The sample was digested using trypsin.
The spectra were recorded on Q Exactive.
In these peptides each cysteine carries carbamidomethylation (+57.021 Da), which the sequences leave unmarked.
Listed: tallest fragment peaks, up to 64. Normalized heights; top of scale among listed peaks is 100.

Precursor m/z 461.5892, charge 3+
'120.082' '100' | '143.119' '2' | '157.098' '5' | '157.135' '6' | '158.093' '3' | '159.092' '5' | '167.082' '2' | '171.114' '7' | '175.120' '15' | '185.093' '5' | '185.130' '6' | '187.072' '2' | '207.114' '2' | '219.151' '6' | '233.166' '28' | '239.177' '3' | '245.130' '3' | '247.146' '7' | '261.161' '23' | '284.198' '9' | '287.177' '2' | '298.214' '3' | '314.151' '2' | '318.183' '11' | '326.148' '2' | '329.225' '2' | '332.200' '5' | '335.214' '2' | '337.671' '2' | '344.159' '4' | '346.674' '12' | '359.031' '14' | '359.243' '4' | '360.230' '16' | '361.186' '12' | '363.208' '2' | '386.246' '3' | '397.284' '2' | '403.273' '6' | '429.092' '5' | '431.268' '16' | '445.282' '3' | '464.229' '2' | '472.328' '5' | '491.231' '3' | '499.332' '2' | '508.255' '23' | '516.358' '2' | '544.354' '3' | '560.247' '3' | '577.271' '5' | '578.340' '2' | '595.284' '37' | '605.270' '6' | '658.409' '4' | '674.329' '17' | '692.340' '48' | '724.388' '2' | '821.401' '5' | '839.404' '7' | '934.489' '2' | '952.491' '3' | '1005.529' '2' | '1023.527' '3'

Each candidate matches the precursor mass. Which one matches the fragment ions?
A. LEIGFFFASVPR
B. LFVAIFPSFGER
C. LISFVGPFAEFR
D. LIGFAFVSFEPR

Answer B: LFVAIFPSFGER. Tally of matched b and y ions: 1 for A, 13 for B, 1 for C and 4 for D.

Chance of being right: 99%
Ions assigned: imm(F) = 120.082 | internal VA-CO = 143.119 | internal PS-CO = 157.098 | internal AI-CO = 157.135 | y_1-NH3 = 158.093 | internal PS-H2O = 167.082 | internal VA = 171.114 | y_1 = 175.120 | internal PS = 185.093 | internal AI = 185.130 | internal GE = 187.072 | internal FV-CO = 219.151 | a_2 = 233.166 | internal FP = 245.130 | internal FV = 247.146 | b_2 = 261.161 | internal VAI = 284.198 | internal FVA = 318.183 | internal AIF = 332.200 | y_6-H2O++ = 337.671 | y_3-NH3 = 344.159 | y_6++ = 346.674 | b_3 = 360.230 | y_3 = 361.186 | a_4 = 403.273 | b_4 = 431.268 | y_4-NH3 = 491.231 | y_4 = 508.255 | a_5 = 516.358 | b_5 = 544.354 | y_5-H2O = 577.271 | y_5 = 595.284 | y_6-H2O = 674.329 | y_6 = 692.340 | y_7-H2O = 821.401 | y_7 = 839.404 | y_8-H2O = 934.489 | y_8 = 952.491 | y_9-H2O = 1005.529 | y_9 = 1023.527